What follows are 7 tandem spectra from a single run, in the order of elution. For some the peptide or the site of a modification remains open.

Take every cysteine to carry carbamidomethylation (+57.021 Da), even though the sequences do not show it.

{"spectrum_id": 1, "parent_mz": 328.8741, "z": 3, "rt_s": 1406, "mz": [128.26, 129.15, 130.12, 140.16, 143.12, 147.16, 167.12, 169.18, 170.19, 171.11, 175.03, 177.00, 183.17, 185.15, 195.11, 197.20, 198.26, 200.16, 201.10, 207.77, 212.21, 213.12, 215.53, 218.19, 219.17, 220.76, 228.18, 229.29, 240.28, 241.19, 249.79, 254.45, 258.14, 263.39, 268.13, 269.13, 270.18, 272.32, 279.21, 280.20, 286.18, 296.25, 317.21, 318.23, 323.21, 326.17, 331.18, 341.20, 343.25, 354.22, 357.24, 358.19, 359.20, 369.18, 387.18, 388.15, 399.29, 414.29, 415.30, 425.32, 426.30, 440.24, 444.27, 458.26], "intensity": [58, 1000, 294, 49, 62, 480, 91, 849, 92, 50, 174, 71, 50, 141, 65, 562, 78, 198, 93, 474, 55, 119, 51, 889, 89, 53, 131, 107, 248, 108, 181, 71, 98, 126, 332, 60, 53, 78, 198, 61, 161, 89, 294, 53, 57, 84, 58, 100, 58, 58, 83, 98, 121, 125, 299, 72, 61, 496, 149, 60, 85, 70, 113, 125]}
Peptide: VKETIPVAK
Conf.: 95%
Matched intensity: 41%
Ions assigned:
- 129.15: y(1)-H2O
- 147.16: y(1)
- 200.16: a(2) or y(2)-H2O
- 207.77: y(4)++
- 218.19: y(2)
- 228.18: b(2)
- 286.18: b(5)++
- 317.21: y(3)
- 357.24: b(3)
- 414.29: y(4)
- 415.30: y(4) iso1
- 458.26: b(4)

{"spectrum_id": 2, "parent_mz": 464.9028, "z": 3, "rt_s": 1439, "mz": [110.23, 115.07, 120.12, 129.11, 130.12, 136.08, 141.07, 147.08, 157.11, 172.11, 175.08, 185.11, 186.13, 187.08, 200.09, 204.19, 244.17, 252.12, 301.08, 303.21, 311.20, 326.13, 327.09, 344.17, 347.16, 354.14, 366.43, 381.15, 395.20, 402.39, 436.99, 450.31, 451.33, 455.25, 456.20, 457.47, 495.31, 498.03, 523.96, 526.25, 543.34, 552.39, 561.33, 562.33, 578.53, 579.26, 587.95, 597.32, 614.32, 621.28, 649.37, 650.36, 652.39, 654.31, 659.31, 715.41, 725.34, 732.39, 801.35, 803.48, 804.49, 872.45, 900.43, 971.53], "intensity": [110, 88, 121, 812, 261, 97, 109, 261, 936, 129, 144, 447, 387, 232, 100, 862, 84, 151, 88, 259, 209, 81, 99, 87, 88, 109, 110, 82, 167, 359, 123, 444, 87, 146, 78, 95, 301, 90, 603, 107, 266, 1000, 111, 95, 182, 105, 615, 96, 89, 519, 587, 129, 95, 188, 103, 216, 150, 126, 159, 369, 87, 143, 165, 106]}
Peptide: unassigned

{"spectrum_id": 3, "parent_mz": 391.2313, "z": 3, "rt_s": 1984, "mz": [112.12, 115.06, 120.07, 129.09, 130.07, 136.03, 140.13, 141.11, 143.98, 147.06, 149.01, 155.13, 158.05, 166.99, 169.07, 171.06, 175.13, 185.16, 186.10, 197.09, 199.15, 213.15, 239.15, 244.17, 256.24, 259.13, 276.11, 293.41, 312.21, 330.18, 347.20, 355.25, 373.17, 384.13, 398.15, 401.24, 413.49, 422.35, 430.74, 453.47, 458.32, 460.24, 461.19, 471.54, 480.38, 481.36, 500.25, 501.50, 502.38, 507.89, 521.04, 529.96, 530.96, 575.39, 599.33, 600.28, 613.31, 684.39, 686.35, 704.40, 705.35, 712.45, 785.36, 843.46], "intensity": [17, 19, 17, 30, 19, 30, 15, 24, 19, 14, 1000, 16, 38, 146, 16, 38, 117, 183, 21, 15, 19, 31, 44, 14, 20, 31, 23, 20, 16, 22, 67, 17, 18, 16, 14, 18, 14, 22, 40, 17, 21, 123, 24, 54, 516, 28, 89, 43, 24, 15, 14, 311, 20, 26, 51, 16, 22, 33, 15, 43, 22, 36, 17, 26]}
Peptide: LVVREDIATR
Conf.: 99%
Matched intensity: 43%
Protein match: UvrABC system protein A (uvrA, A0A7Y7QTG7)
Ions assigned:
- 175.13: y(1)
- 185.16: a(2)
- 213.15: b(2)
- 259.13: y(2)-NH3
- 276.11: y(2)
- 330.18: y(3)-NH3
- 347.20: y(3)
- 430.74: y(7)++
- 460.24: y(4)
- 461.19: y(4) iso1
- 480.38: y(8)++
- 529.96: y(9)++
- 575.39: y(5)
- 704.40: y(6)
- 705.35: y(6) iso1
- 712.45: b(6)
- 843.46: y(7)-NH3

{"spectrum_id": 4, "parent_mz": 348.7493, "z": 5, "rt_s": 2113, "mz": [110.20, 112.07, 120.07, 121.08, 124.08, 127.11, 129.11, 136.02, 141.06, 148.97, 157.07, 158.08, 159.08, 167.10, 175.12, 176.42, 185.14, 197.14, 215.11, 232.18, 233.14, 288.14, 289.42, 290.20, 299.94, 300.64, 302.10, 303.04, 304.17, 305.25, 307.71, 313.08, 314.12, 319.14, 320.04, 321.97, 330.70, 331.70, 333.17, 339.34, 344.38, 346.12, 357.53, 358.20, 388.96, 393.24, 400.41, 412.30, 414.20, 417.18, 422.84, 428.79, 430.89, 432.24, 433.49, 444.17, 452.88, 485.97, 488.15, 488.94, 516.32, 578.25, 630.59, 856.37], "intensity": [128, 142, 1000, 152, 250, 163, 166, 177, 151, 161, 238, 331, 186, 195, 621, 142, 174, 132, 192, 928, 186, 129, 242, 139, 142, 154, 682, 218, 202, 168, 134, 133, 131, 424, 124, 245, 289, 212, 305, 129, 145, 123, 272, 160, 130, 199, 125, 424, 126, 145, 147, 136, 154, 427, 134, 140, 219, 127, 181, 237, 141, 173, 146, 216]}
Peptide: unidentified

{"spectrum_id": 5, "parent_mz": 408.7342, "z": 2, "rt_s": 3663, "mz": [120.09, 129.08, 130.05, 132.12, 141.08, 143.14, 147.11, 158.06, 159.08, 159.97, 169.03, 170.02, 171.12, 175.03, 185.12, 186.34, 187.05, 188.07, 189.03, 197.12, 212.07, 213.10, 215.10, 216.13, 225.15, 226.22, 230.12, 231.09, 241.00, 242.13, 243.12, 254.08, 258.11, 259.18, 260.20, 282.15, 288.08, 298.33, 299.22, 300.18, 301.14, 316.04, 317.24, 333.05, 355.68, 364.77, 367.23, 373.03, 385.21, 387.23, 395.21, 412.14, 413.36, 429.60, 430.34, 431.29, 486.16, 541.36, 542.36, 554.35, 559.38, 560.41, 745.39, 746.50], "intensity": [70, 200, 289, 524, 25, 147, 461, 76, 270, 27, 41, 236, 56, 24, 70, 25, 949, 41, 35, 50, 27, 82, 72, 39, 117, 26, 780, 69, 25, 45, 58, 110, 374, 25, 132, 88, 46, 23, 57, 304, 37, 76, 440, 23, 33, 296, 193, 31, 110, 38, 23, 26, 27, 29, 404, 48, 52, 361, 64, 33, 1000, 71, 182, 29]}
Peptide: AWELGIK
Conf.: 95%
Matched intensity: 52%
Ions assigned:
- 129.08: y(1)-H2O
- 130.05: y(1)-NH3
- 147.11: y(1)
- 159.08: imm. W
- 230.12: a(2)
- 258.11: b(2)
- 260.20: y(2)
- 299.22: y(3)-H2O
- 300.18: y(3)-NH3
- 317.24: y(3)
- 387.23: b(3)
- 413.36: y(4)-NH3
- 430.34: y(4)
- 431.29: y(4) iso1
- 559.38: y(5)
- 560.41: y(5) iso1
- 745.39: y(6)
- 746.50: y(6) iso1

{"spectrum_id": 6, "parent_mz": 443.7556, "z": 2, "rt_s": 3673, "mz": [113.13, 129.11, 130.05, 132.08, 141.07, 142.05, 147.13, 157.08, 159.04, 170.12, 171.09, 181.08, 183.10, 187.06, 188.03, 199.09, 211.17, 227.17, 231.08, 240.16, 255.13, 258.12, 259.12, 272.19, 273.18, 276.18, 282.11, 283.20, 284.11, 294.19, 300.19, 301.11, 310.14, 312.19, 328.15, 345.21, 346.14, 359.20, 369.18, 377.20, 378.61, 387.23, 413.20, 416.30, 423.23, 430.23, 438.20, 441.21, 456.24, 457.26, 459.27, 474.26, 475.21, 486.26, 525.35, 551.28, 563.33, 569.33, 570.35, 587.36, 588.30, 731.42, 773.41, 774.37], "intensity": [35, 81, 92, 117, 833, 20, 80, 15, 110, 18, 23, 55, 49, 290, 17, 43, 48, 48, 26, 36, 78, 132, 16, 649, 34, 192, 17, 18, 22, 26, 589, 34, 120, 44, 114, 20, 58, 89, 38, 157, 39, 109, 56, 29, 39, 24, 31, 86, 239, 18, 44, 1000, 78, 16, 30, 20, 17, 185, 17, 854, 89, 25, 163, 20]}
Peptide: LWLPTEK
Conf.: 95%
Matched intensity: 65%
Protein match: 2,3-bisphosphoglycerate-dependent phosphoglycerate mutase (gpmA, A0A147IM76)
Ions assigned:
- 129.11: y(1)-H2O
- 130.05: y(1)-NH3
- 147.13: y(1)
- 159.04: imm. W
- 258.12: y(2)-H2O
- 272.19: a(2)
- 276.18: y(2)
- 294.19: y(5)++
- 300.19: b(2)
- 359.20: y(3)-H2O
- 377.20: y(3)
- 387.23: y(6)++
- 413.20: b(3)
- 456.24: y(4)-H2O
- 474.26: y(4)
- 475.21: y(4) iso1
- 569.33: y(5)-H2O
- 587.36: y(5)
- 588.30: y(5) iso1
- 773.41: y(6)
- 774.37: y(6) iso1

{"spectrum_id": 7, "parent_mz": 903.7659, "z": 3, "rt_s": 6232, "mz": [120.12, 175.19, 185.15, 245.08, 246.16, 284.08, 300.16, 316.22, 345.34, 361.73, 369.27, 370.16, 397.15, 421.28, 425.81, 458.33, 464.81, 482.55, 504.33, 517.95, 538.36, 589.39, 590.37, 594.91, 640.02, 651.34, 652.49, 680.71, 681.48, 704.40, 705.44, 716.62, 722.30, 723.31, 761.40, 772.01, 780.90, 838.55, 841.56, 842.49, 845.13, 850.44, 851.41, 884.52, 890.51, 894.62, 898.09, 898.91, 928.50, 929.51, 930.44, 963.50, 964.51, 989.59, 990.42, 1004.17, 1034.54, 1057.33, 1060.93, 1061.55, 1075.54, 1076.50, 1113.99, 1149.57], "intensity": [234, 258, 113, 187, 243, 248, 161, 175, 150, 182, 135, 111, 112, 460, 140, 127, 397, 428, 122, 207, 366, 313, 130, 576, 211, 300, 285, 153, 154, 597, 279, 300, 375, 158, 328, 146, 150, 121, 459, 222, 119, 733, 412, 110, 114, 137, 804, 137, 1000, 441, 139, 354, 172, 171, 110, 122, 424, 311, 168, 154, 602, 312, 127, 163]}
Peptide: not identified

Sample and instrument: Species in the dataset: Rhizobium sp. Leaf68 and Sphingomonas sp. Leaf257. Proteolysis: trypsin. Measured on Orbitrap Fusion (HCD). The fragment scans are low resolution (about ±0.5 m/z).